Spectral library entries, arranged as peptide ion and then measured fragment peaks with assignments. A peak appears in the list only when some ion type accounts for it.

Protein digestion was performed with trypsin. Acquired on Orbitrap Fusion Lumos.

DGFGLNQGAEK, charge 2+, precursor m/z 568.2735
120.081	999	imm(F)
129.102	53	y1-H2O
130.086	39	y1-NH3
145.061	40	a2
147.113	67	y1
173.056	63	b2
177.102	55	int(GF-CO)
205.097	52	int(GF)
243.108	34	int(NQ)
258.144	60	y2-H2O
276.156	58	y2
302.114	43	b3-H2O
320.123	88	b3
347.192	41	y3
359.133	33	b4-H2O
377.145	101	b4
404.212	195	y4
514.263	31	y5-H2O
515.246	90	y5-NH3
532.270	107	y5
559.260	29	prec-H2O++
629.287	87	y6-NH3
646.314	491	y6
759.398	237	y7
799.398	72	y8-NH3
816.418	934	y8
963.486	104	y9
Certainty: 99%

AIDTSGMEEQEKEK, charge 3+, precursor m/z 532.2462
104.053	66	imm(M)
129.102	103	y1-H2O
130.086	38	y1-NH3
147.113	90	y1
157.133	999	a2
185.129	153	b2
189.087	199	int(TS)
199.071	107	int(DT-H2O)
217.082	118	int(DT)
258.110	45	int(EQ)
258.145	67	y2-H2O
276.156	64	y2
361.135	38	int(DTSG)
404.251	94	y3
661.356	88	y5
790.392	145	y6
901.431	77	y7-H2O
919.438	375	y7
1050.475	159	y8
1107.502	168	y9
1176.529	84	y10-H2O
1194.530	534	y10
1295.575	215	y11
1392.599	254	y12-H2O
1410.598	592	y12
Certainty: 99%

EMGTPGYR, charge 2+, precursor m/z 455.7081
102.055	44	a1
104.053	26	imm(M)
131.081	188	int(GT-CO)
136.076	42	imm(Y)
155.081	26	int(PG)
158.092	22	y1-NH3
159.076	88	int(GT)
175.119	125	y1
233.095	161	a2
243.079	121	b2-H2O
246.631	188	y4++
261.090	21	b2
300.101	41	b3-H2O
318.146	28	int(PGY)
338.182	24	y2
378.176	28	y3-NH3
395.204	132	y3
401.148	59	b4-H2O
475.229	174	y4-NH3
492.255	999	y4
593.304	52	y5
632.315	200	y6-H2O
650.324	429	y6
781.363	33	y7
Certainty: 99%

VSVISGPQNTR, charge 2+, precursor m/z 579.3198
159.113	74	a2
169.096	29	b2-H2O
175.119	32	y1
185.165	85	int(VI-CO)
187.107	136	b2
201.123	27	int(IS)
213.159	26	int(VI)
268.165	354	b3-H2O
276.166	15	y2
282.180	19	int(SVI-H2O)
286.175	70	b3
300.192	24	int(SVI)
308.163	33	y5++
336.675	23	y6++
355.195	15	int(ISGP)
380.191	24	y7++
390.210	15	y3
598.297	21	y5-NH3
615.319	170	y5
655.321	20	y6-NH3
672.341	396	y6
741.361	25	y7-H2O
742.349	37	y7-NH3
759.373	999	y7
855.438	17	y8-NH3
872.456	477	y8
971.523	111	y9
1058.564	57	y10
Certainty: 99%